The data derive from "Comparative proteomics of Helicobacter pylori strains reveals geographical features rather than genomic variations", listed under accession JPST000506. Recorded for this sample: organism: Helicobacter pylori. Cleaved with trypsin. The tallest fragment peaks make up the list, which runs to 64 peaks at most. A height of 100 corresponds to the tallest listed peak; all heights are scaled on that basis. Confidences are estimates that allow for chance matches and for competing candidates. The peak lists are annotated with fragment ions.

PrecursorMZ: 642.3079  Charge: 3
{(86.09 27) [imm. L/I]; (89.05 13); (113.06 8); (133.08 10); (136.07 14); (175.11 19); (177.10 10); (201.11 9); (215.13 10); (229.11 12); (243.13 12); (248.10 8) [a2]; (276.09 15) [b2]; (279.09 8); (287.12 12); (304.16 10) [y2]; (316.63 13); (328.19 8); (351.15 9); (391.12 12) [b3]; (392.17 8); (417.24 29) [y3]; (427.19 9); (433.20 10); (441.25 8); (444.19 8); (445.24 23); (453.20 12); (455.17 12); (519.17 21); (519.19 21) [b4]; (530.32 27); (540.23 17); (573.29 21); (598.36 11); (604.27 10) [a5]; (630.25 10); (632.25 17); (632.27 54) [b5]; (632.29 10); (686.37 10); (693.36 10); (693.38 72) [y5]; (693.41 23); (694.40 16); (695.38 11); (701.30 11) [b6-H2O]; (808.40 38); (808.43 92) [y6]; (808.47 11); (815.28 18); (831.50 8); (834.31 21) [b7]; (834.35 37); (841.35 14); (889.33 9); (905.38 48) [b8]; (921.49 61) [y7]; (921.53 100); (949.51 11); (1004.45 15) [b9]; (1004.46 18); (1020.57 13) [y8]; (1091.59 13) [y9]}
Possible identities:
  [+57.0215]-M[+15.9949]ADQISDAVLDYIIER [70%]